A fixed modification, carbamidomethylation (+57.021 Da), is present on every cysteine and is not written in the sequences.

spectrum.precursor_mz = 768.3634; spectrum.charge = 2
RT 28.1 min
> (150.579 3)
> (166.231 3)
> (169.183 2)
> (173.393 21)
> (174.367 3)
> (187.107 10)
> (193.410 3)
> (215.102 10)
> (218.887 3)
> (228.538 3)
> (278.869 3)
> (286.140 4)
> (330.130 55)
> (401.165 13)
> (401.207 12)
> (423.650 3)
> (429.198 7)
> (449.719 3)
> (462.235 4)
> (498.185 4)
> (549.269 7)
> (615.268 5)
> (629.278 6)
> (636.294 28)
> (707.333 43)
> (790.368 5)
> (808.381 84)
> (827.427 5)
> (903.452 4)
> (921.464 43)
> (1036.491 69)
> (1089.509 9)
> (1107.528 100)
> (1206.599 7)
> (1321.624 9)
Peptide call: VDDVAN[+0.9840]LTASSASQ[+0.9840]R
Assignment confidence: 99%
Mods: deamidation on N6 and deamidation on Q14
Formula: C61H102N18O28
Calculated mass: 1534.7111 Da
Precursor error: +0.7 ppm
Matched intensity: 87%
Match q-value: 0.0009
Order taken from the database: V1-D2, A12-R15
Peak assignments: 462.235 = y4 | 549.269 = y5 | 636.294 = y6 | 707.333 = y7 | 808.381 = y8 | 921.464 = y9 | 1036.491 = y10 | 1107.528 = y11 | 1206.599 = y12 | 1321.624 = y13 | 215.102 = b2 | 330.130 = b3 | 429.198 = b4 | 615.268 = b6 | 790.368 = y8-H2O | 903.452 = y9-H2O | 1089.509 = y11-H2O | 187.107 = a2 | 286.140 = int. DVA | 401.165 = int. DDVA

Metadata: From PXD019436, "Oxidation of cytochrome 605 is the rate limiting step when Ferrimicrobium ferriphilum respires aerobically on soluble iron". Organism(s): Ferrimicrobium acidiphilum DSM 19497. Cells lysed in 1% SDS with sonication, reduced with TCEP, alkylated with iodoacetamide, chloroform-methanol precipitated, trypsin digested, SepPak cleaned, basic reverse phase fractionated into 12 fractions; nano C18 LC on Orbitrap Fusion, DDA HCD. Experimental condition: run type: fraction series; strain: DSM 19497; material: cells; fraction: basic reverse phase fraction 03. The proteins had been digested by trypsin. For these measurements the instrument was Orbitrap Fusion and fragmentation was done by HCD.